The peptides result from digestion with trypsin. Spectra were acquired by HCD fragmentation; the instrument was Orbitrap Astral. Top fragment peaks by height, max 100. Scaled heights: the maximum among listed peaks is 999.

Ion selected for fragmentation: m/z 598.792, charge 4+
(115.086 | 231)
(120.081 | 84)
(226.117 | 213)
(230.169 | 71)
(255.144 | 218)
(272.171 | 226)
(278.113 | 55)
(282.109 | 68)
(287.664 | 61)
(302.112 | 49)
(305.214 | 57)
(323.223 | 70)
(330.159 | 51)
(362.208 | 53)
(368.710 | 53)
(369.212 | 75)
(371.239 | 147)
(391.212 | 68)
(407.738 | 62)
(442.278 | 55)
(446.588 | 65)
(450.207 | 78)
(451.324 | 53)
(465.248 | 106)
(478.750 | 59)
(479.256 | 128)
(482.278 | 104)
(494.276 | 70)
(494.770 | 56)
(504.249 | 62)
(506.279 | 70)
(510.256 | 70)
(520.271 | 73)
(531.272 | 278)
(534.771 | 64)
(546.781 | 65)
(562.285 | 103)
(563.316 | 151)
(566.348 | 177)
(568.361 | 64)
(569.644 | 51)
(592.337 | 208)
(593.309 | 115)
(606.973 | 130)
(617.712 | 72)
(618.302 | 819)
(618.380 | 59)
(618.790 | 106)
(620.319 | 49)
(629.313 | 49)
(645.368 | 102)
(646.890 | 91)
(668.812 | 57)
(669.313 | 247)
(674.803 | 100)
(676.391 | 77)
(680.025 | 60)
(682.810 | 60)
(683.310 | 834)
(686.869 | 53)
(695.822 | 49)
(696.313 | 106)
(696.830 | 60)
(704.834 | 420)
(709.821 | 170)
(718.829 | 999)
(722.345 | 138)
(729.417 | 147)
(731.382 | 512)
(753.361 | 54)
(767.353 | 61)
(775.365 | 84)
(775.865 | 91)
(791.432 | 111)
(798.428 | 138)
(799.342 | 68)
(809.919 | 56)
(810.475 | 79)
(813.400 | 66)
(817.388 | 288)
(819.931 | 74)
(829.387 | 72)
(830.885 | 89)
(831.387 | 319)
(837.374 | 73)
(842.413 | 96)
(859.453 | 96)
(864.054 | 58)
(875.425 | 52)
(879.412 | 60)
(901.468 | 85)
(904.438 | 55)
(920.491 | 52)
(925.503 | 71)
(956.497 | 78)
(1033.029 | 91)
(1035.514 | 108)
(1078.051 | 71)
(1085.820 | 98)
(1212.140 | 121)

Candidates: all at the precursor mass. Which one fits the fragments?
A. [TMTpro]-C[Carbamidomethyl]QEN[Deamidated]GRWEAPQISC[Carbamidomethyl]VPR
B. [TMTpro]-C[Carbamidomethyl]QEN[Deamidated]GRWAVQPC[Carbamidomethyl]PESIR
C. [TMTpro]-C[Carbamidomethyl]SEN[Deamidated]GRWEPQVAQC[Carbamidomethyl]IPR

A fits best. Matched b and y fragment ions: 17 for A, 5 for B and 3 for C.

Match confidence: 98%
Marked peaks: 226.117 is int(PQ), 255.144 is y2-NH3, 272.171 is y2, 305.214 is tag ion, 371.239 is y3, 465.248 is b1, 478.750 is y8(2+), 531.272 is y4, 593.309 is b2, 618.302 is y5, 618.790 is b7(2+), 674.803 is b8-NH3(2+), 683.310 is b8(2+), 709.821 is b9-H2O(2+), 718.829 is b9(2+), 722.345 is b3, 731.382 is y6, 767.353 is b10(2+), 831.387 is b11(2+), 837.374 is b4, 842.413 is y7-NH3, 859.453 is y7, 879.412 is b12-NH3(2+), 956.497 is y8